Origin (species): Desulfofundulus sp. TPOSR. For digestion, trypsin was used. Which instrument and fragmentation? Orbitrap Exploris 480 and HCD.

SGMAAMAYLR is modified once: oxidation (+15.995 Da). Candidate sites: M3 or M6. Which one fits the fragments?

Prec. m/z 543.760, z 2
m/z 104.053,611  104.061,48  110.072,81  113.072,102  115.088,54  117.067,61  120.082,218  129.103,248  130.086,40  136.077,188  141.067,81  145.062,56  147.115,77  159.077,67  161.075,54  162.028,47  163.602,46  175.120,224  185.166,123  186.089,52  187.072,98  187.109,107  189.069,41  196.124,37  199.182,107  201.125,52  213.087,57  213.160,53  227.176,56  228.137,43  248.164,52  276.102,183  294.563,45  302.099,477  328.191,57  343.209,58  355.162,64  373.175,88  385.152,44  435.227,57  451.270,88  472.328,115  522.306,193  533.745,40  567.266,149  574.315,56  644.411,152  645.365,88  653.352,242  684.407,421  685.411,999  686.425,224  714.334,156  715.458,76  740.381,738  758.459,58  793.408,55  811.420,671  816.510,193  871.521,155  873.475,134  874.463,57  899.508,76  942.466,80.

ion(s): b3+ at 276.102, y6+ at 740.381 and y7+ at 811.420 | fits: M6 | does not fit: M3. The location is M6: SGMAAM[+15.9949]AYLR.

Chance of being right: 99%
What each peak is:
mz,ion
104.053,imm M
117.067,a2+
136.077,imm Y
145.062,b2+
175.120,y1+
276.102,b3+
451.270,y3+
522.306,y4+
740.381,y6+
811.420,y7+
942.466,y8+